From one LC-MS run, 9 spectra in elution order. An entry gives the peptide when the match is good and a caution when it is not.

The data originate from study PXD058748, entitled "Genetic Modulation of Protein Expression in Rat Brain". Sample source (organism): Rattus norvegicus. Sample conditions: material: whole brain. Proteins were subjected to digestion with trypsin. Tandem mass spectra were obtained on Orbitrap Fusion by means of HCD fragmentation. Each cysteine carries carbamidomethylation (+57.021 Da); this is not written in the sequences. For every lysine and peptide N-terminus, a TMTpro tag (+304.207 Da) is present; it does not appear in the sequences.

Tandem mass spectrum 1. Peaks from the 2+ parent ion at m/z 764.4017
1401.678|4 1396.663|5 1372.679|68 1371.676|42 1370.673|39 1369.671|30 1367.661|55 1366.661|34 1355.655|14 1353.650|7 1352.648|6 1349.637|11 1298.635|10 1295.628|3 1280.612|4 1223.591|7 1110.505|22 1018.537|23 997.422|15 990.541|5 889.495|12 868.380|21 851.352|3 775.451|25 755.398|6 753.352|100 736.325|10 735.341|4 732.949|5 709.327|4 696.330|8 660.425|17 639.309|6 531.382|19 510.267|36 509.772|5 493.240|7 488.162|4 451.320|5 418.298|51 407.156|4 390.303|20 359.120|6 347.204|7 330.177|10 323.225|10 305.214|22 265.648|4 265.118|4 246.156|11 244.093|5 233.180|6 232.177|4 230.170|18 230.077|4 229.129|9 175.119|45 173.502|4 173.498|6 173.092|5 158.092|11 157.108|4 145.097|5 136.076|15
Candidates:
- LIEDNEYTAR (likely, 80%)
- IIEDNEYTAR (unlikely, 20%)
Mass alone cannot separate the I and L versions.
Assigned peaks, assuming the first:
1401.678|4(none) 1396.663|5(none) 1372.679|68(none) 1371.676|42(none) 1370.673|39(none) 1369.671|30(none) 1367.661|55(none) 1366.661|34(none) 1355.655|14(none) 1353.650|7(none) 1352.648|6(none) 1349.637|11(none) 1298.635|10(none) 1295.628|3(none) 1280.612|4(none) 1223.591|7(none) 1110.505|22(y9) 1018.537|23(b6) 997.422|15(y8) 990.541|5(a6) 889.495|12(b5) 868.380|21(y7) 851.352|3(y7-NH3) 775.451|25(b4) 755.398|6(parent-H2O++) 753.352|100(y6) 736.325|10(y6-NH3) 735.341|4(y6-H2O) 732.949|5(none) 709.327|4(none) 696.330|8(none) 660.425|17(b3) 639.309|6(y5) 531.382|19(b2) 510.267|36(y4) 509.772|5(none) 493.240|7(y4-NH3) 488.162|4(int EDNE) 451.320|5(none) 418.298|51(b1) 407.156|4(int NEY) 390.303|20(a1) 359.120|6(int EDN) 347.204|7(y3) 330.177|10(y3-NH3) 323.225|10(none) 305.214|22(cleaved tag) 265.648|4(none) 265.118|4(int YT) 246.156|11(y2) 244.093|5(int NE) 233.180|6(none) 232.177|4(none) 230.170|18(none) 230.077|4(int DN) 229.129|9(y2-NH3) 175.119|45(y1) 173.502|4(none) 173.498|6(none) 173.092|5(int TA) 158.092|11(y1-NH3) 157.108|4(y1-H2O) 145.097|5(int TA-CO) 136.076|15(Imm-Y)

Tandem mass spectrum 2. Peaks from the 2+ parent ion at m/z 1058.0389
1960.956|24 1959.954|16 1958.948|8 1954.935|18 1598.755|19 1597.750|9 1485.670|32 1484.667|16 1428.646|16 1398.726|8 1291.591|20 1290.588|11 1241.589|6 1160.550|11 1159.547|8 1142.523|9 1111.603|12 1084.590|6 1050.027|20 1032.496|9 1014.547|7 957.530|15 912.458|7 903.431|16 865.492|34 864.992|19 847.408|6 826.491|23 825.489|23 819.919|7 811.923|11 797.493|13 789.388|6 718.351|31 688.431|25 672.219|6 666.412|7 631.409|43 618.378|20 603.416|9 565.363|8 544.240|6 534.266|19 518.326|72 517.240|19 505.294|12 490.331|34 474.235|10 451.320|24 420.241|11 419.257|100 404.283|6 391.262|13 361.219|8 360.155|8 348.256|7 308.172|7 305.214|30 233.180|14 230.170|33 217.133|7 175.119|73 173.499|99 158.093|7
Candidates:
- NVLGHMQQGGAPSPFDR (confident, 99%)
Bond coverage: 12 of 16 | Protein match: ATP-dependent 6-phosphofructokinase, platelet type (Pfkp, P47860) | Stretches of unproven order: P12-S13, P14-D16
Assigned peaks:
1960.956|24(none) 1959.954|16(none) 1958.948|8(none) 1954.935|18(none) 1598.755|19(none) 1597.750|9(y15) 1485.670|32(none) 1484.667|16(y14) 1428.646|16(none) 1398.726|8(none) 1291.591|20(none) 1290.588|11(y12) 1241.589|6(none) 1160.550|11(y11 M+1) 1159.547|8(y11) 1142.523|9(y11-NH3) 1111.603|12(none) 1084.590|6(b7) 1050.027|20(none) 1032.496|9(none) 1014.547|7(none) 957.530|15(none) 912.458|7(none) 903.431|16(y9) 865.492|34(none) 864.992|19(none) 847.408|6(none) 826.491|23(b5 M+1) 825.489|23(b5) 819.919|7(none) 811.923|11(none) 797.493|13(a5) 789.388|6(y7) 718.351|31(y6) 688.431|25(b4) 672.219|6(none) 666.412|7(none) 631.409|43(b3) 618.378|20(none) 603.416|9(a3) 565.363|8(none) 544.240|6(int PSPFD) 534.266|19(y4) 518.326|72(b2) 517.240|19(y4-NH3) 505.294|12(none) 490.331|34(a2) 474.235|10(none) 451.320|24(none) 420.241|11(none) 419.257|100(b1) 404.283|6(none) 391.262|13(a1) 361.219|8(none) 360.155|8(int PFD) 348.256|7(none) 308.172|7(int LGH) 305.214|30(cleaved tag) 233.180|14(none) 230.170|33(none) 217.133|7(none) 175.119|73(y1) 173.499|99(none) 158.093|7(y1-NH3)

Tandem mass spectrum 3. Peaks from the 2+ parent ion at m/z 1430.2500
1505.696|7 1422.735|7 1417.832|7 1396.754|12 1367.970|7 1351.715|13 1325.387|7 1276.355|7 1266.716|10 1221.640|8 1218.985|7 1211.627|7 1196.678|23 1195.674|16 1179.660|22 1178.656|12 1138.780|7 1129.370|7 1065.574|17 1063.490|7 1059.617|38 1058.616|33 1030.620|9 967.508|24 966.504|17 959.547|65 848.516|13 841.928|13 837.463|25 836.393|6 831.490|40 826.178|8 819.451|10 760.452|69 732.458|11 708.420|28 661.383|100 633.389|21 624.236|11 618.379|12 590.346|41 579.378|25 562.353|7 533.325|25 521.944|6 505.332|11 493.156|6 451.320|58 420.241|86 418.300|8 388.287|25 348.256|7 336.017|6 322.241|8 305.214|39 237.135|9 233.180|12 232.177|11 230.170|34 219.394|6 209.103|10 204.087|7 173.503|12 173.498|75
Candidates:
- DLGAVAQVHAENGDIVEEEQK (confident, 99%)
Bond coverage: 17 of 20 | Protein match: Dihydropyrimidinase-related protein 4 (Dpysl4, Q62951) | Stretches of unproven order: E11-D14
Assigned peaks:
1505.696|7(none) 1422.735|7(none) 1417.832|7(none) 1396.754|12(none) 1367.970|7(none) 1351.715|13(none) 1325.387|7(none) 1276.355|7(none) 1266.716|10(b10) 1221.640|8(none) 1218.985|7(none) 1211.627|7(y20-H2O++) 1196.678|23(b9 M+1) 1195.674|16(b9) 1179.660|22(none) 1178.656|12(y7) 1138.780|7(none) 1129.370|7(none) 1065.574|17(y6) 1063.490|7(none) 1059.617|38(b8 M+1) 1058.616|33(b8) 1030.620|9(a8) 967.508|24(none) 966.504|17(y5) 959.547|65(b7) 848.516|13(none) 841.928|13(none) 837.463|25(y4) 836.393|6(none) 831.490|40(b6) 826.178|8(none) 819.451|10(y4-H2O) 760.452|69(b5) 732.458|11(a5) 708.420|28(y3) 661.383|100(b4) 633.389|21(a4) 624.236|11(none) 618.379|12(none) 590.346|41(b3) 579.378|25(y2) 562.353|7(a3) 533.325|25(b2) 521.944|6(none) 505.332|11(a2) 493.156|6(none) 451.320|58(y1) 420.241|86(b1) 418.300|8(none) 388.287|25(none) 348.256|7(none) 336.017|6(none) 322.241|8(none) 305.214|39(cleaved tag) 237.135|9(int VH) 233.180|12(none) 232.177|11(none) 230.170|34(none) 219.394|6(none) 209.103|10(int HA) 204.087|7(none) 173.503|12(none) 173.498|75(none)

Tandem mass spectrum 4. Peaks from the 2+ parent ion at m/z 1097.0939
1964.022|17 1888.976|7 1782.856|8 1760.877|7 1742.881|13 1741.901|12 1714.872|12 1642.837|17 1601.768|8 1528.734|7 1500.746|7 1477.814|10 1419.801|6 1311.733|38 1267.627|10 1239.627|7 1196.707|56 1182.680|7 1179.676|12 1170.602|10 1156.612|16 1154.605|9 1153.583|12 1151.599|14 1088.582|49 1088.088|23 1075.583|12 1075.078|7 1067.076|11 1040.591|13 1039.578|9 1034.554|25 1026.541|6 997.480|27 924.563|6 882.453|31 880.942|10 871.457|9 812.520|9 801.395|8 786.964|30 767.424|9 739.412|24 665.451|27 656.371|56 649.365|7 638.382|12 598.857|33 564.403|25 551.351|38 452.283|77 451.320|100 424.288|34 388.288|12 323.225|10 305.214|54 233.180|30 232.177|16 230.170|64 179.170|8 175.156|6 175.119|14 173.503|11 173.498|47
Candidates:
- FVSEDDRNNFTLK (confident, 99%)
Bond coverage: 12 of 12 | Protein match: Heat shock 70 kDa protein 4 (Hspa4, O88600) | Stretches of unproven order: none
Assigned peaks:
1964.022|17(none) 1888.976|7(none) 1782.856|8(none) 1760.877|7(none) 1742.881|13(b12) 1741.901|12(y12) 1714.872|12(a12) 1642.837|17(y11) 1601.768|8(none) 1528.734|7(b10) 1500.746|7(a10) 1477.814|10(none) 1419.801|6(none) 1311.733|38(y8) 1267.627|10(b8) 1239.627|7(a8) 1196.707|56(y7) 1182.680|7(none) 1179.676|12(y7-NH3) 1170.602|10(none) 1156.612|16(none) 1154.605|9(none) 1153.583|12(b7) 1151.599|14(none) 1088.582|49(parent-NH3++) 1088.088|23(parent-H2O++) 1075.583|12(none) 1075.078|7(none) 1067.076|11(none) 1040.591|13(none) 1039.578|9(none) 1034.554|25(none) 1026.541|6(none) 997.480|27(b6) 924.563|6(none) 882.453|31(b5) 880.942|10(none) 871.457|9(y12++) 812.520|9(y4) 801.395|8(none) 786.964|30(none) 767.424|9(b4) 739.412|24(none) 665.451|27(y3) 656.371|56(y8++) 649.365|7(none) 638.382|12(b3) 598.857|33(y7++) 564.403|25(y2) 551.351|38(b2) 452.283|77(b1) 451.320|100(y1) 424.288|34(a1) 388.288|12(none) 323.225|10(none) 305.214|54(cleaved tag) 233.180|30(none) 232.177|16(none) 230.170|64(none) 179.170|8(none) 175.156|6(none) 175.119|14(none) 173.503|11(none) 173.498|47(none)

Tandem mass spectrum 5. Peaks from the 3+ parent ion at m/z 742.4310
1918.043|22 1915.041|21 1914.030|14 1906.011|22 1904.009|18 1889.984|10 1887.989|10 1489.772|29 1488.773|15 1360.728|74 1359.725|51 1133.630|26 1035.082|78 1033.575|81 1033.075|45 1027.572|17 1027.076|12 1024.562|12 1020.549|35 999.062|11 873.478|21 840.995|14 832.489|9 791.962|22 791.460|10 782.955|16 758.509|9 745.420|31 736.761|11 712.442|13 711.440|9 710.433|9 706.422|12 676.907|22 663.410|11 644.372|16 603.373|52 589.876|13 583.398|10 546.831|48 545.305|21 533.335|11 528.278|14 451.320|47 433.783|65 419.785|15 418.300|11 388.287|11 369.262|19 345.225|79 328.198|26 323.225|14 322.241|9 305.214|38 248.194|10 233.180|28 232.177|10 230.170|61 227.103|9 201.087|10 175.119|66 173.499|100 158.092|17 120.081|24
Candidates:
- KEPELFQTVAEGLR (confident, 99%)
Bond coverage: 10 of 13 | Protein match: EH domain-containing protein 1 (Ehd1, Q641Z6) | Stretches of unproven order: P3-E4, A10-E11, G12-L13
Assigned peaks:
1918.043|22(none) 1915.041|21(none) 1914.030|14(none) 1906.011|22(none) 1904.009|18(none) 1889.984|10(none) 1887.989|10(none) 1489.772|29(none) 1488.773|15(y13) 1360.728|74(y12 M+1) 1359.725|51(y12) 1133.630|26(y10) 1035.082|78(none) 1033.575|81(none) 1033.075|45(none) 1027.572|17(none) 1027.076|12(none) 1024.562|12(none) 1020.549|35(y9) 999.062|11(none) 873.478|21(y8) 840.995|14(b9++) 832.489|9(b9-NH3++) 791.962|22(none) 791.460|10(b8++) 782.955|16(none) 758.509|9(none) 745.420|31(y7) 736.761|11(parent-NH3+++) 712.442|13(none) 711.440|9(none) 710.433|9(none) 706.422|12(none) 676.907|22(b6++) 663.410|11(none) 644.372|16(y6) 603.373|52(b5++) 589.876|13(none) 583.398|10(none) 546.831|48(b4++) 545.305|21(y5) 533.335|11(none) 528.278|14(y5-NH3) 451.320|47(none) 433.783|65(b2++) 419.785|15(none) 418.300|11(none) 388.287|11(none) 369.262|19(b1++) 345.225|79(y3) 328.198|26(y3-NH3) 323.225|14(none) 322.241|9(none) 305.214|38(cleaved tag) 248.194|10(none) 233.180|28(none) 232.177|10(none) 230.170|61(none) 227.103|9(int EP) 201.087|10(int AE) 175.119|66(y1) 173.499|100(none) 158.092|17(y1-NH3) 120.081|24(Imm-F)

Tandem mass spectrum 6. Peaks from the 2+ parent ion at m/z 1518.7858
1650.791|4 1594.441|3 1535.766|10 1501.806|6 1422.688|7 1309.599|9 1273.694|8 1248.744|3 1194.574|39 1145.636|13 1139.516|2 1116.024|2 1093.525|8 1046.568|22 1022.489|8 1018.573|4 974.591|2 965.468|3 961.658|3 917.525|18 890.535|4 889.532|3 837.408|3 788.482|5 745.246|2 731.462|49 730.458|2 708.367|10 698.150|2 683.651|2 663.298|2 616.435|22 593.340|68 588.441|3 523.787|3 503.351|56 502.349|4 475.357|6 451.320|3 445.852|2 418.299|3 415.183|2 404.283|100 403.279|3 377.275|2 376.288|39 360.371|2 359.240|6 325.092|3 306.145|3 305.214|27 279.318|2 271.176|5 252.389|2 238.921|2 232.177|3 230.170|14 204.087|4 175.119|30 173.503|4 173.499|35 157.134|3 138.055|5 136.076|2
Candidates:
- VVLDGEEVQIDILDTAGQEDYAAIR (confident, 99%)
Bond coverage: 22 of 24 | Stretches of unproven order: Y21-A22, A23-I24
Assigned peaks:
1650.791|4(y15) 1594.441|3(none) 1535.766|10(y14) 1501.806|6(b11) 1422.688|7(y13) 1309.599|9(y12) 1273.694|8(b9) 1248.744|3(none) 1194.574|39(y11) 1145.636|13(b8) 1139.516|2(none) 1116.024|2(none) 1093.525|8(y10) 1046.568|22(b7) 1022.489|8(y9) 1018.573|4(a7) 974.591|2(none) 965.468|3(y8) 961.658|3(none) 917.525|18(b6) 890.535|4(a6 M+1) 889.532|3(a6) 837.408|3(y7) 788.482|5(b5) 745.246|2(none) 731.462|49(b4) 730.458|2(none) 708.367|10(y6) 698.150|2(none) 683.651|2(none) 663.298|2(none) 616.435|22(b3) 593.340|68(y5) 588.441|3(a3) 523.787|3(none) 503.351|56(b2) 502.349|4(none) 475.357|6(a2) 451.320|3(none) 445.852|2(none) 418.299|3(none) 415.183|2(int LDGE) 404.283|100(b1) 403.279|3(none) 377.275|2(none) 376.288|39(a1) 360.371|2(none) 359.240|6(y3) 325.092|3(none) 306.145|3(int YAA) 305.214|27(cleaved tag) 279.318|2(none) 271.176|5(y2-NH3) 252.389|2(none) 238.921|2(none) 232.177|3(none) 230.170|14(none) 204.087|4(none) 175.119|30(y1) 173.503|4(none) 173.499|35(none) 157.134|3(none) 138.055|5(none) 136.076|2(Imm-Y)

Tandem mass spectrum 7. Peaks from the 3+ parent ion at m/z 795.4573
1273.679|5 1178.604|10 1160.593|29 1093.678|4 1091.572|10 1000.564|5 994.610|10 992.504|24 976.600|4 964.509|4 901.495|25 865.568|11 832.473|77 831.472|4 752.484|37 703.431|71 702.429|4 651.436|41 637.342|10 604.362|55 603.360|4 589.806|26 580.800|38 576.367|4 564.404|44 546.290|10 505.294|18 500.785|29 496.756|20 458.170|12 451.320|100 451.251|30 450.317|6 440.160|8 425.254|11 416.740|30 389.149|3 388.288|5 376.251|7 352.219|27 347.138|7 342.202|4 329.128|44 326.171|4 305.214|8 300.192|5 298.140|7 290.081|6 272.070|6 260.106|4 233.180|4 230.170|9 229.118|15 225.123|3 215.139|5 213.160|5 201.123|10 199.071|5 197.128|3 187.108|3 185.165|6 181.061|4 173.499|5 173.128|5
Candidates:
- AEVVECVSLVELTSLK (confident, 99%)
Bond coverage: 15 of 15 | Stretches of unproven order: none
Assigned peaks:
1273.679|5(b9-H2O) 1178.604|10(b8) 1160.593|29(b8-H2O) 1093.678|4(y7) 1091.572|10(b7) 1000.564|5(none) 994.610|10(y6) 992.504|24(b6) 976.600|4(y6-H2O) 964.509|4(a6) 901.495|25(none) 865.568|11(y5) 832.473|77(b5) 831.472|4(none) 752.484|37(y4) 703.431|71(b4) 702.429|4(none) 651.436|41(y3) 637.342|10(none) 604.362|55(b3) 603.360|4(none) 589.806|26(none) 580.800|38(none) 576.367|4(a3) 564.404|44(y2) 546.290|10(none) 505.294|18(b2) 500.785|29(none) 496.756|20(none) 458.170|12(none) 451.320|100(y1) 451.251|30(none) 450.317|6(none) 440.160|8(none) 425.254|11(none) 416.740|30(none) 389.149|3(int VEC) 388.288|5(none) 376.251|7(b1) 352.219|27(none) 347.138|7(int CVS) 342.202|4(int LVE) 329.128|44(int CVS-H2O) 326.171|4(none) 305.214|8(cleaved tag) 300.192|5(int VSL) 298.140|7(none) 290.081|6(int EC) 272.070|6(int EC-H2O) 260.106|4(int CV) 233.180|4(none) 230.170|9(none) 229.118|15(int EV) 225.123|3(none) 215.139|5(int LT) 213.160|5(int LV) 201.123|10(int SL) 199.071|5(none) 197.128|3(int LT-H2O) 187.108|3(int VS) 185.165|6(int LV-CO) 181.061|4(none) 173.499|5(none) 173.128|5(int SL-CO)

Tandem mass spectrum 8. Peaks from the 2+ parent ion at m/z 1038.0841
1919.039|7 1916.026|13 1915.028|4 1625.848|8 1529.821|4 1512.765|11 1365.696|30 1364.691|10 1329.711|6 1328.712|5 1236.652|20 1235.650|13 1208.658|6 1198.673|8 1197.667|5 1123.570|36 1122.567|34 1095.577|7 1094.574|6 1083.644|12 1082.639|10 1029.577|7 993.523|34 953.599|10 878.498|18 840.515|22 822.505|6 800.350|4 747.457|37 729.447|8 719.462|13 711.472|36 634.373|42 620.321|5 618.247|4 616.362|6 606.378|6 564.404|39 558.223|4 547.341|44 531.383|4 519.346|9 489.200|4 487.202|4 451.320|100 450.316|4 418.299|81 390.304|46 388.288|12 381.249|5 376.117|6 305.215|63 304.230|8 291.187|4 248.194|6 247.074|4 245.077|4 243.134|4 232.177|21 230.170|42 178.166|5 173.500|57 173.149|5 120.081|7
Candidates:
- IESLMDEIEFLK (confident, 99%)
Bond coverage: 11 of 11 | Protein match: Peripherin (Prph, P21807) | Stretches of unproven order: none
Assigned peaks:
1919.039|7(none) 1916.026|13(none) 1915.028|4(none) 1625.848|8(none) 1529.821|4(none) 1512.765|11(none) 1365.696|30(none) 1364.691|10(b9) 1329.711|6(y8 M+1) 1328.712|5(y8) 1236.652|20(none) 1235.650|13(b8) 1208.658|6(none) 1198.673|8(y7 M+1) 1197.667|5(y7) 1123.570|36(b7 M+1) 1122.567|34(b7) 1095.577|7(a7 M+1) 1094.574|6(a7) 1083.644|12(y6 M+1) 1082.639|10(y6) 1029.577|7(parent-NH3++) 993.523|34(b6) 953.599|10(y5) 878.498|18(b5) 840.515|22(y4) 822.505|6(y4-H2O) 800.350|4(none) 747.457|37(b4) 729.447|8(b4-H2O) 719.462|13(a4) 711.472|36(y3) 634.373|42(b3) 620.321|5(none) 618.247|4(none) 616.362|6(b3-H2O) 606.378|6(a3) 564.404|39(y2) 558.223|4(none) 547.341|44(b2) 531.383|4(none) 519.346|9(a2) 489.200|4(int LMDE) 487.202|4(int DEIE) 451.320|100(y1) 450.316|4(none) 418.299|81(b1) 390.304|46(a1) 388.288|12(none) 381.249|5(none) 376.117|6(int MDE) 305.215|63(cleaved tag) 304.230|8(none) 291.187|4(none) 248.194|6(none) 247.074|4(int MD) 245.077|4(int DE) 243.134|4(int EI) 232.177|21(none) 230.170|42(none) 178.166|5(none) 173.500|57(none) 173.149|5(none) 120.081|7(Imm-F)

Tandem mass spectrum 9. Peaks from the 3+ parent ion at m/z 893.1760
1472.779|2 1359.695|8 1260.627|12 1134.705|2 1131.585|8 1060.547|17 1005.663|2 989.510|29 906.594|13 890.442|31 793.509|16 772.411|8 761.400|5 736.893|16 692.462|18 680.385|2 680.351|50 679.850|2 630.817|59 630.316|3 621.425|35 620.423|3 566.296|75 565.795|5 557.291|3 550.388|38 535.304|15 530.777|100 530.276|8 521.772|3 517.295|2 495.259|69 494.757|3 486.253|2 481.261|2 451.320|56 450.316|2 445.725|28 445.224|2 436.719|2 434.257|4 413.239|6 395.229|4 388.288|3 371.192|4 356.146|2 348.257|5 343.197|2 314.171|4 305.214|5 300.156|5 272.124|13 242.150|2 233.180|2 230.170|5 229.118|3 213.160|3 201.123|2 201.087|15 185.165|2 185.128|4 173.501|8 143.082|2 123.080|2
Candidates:
- ETPEEVAAEVLAEVITAAVK (confident, 99%)
Bond coverage: 18 of 19 | Protein match: A-kinase anchor protein 8 (Akap8, Q63014) | Stretches of unproven order: P3-E4
Assigned peaks:
1472.779|2(b11) 1359.695|8(b10) 1260.627|12(b9) 1134.705|2(y8) 1131.585|8(b8) 1060.547|17(b7) 1005.663|2(y7) 989.510|29(b6) 906.594|13(y6) 890.442|31(b5) 793.509|16(y5) 772.411|8(none) 761.400|5(b4) 736.893|16(none) 692.462|18(y4) 680.385|2(none) 680.351|50(none) 679.850|2(none) 630.817|59(none) 630.316|3(none) 621.425|35(y3) 620.423|3(none) 566.296|75(none) 565.795|5(none) 557.291|3(none) 550.388|38(y2) 535.304|15(b2) 530.777|100(none) 530.276|8(none) 521.772|3(none) 517.295|2(b2-H2O) 495.259|69(none) 494.757|3(none) 486.253|2(none) 481.261|2(none) 451.320|56(y1) 450.316|2(none) 445.725|28(none) 445.224|2(none) 436.719|2(none) 434.257|4(b1) 413.239|6(int AEVL) 395.229|4(none) 388.288|3(none) 371.192|4(int EVAA) 356.146|2(int PEE) 348.257|5(none) 343.197|2(int TAAV) 314.171|4(int LAE) 305.214|5(cleaved tag) 300.156|5(int EVA) 272.124|13(int AAE) 242.150|2(int VAA) 233.180|2(none) 230.170|5(none) 229.118|3(none) 213.160|3(none) 201.123|2(none) 201.087|15(none) 185.165|2(none) 185.128|4(none) 173.501|8(none) 143.082|2(none) 123.080|2(none)